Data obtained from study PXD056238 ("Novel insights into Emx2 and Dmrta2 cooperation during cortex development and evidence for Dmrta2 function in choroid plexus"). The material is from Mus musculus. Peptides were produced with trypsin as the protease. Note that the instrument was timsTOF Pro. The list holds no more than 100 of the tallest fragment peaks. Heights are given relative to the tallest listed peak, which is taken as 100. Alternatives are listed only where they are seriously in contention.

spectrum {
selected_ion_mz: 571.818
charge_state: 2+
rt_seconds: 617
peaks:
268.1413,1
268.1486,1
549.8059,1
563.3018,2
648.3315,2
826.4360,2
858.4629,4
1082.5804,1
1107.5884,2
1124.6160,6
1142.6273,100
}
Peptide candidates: {"QRPLTTEAAR": "probable, 90%"}
Modifications: none
Elemental formula: C47H83N17O16
Monoisotopic mass: 1141.6204 Da
Intensity explained: 90%
Cleavages seen: 3 of 9
Source protein: Proline rich 36 (Prr36, E9PV26)
Location: 234-243
Organism: Mus musculus
Observed mass: 1141.621 Da
Order not shown by the fragments: Q1-R2, P3-L4, T5-E7, A8-R10
Explained peaks:
mz,ion
648.3315,y6
858.4629,y8
826.4360,b7
268.1413,b2-NH3
563.3018,parent-NH3^2+
1142.6273,parent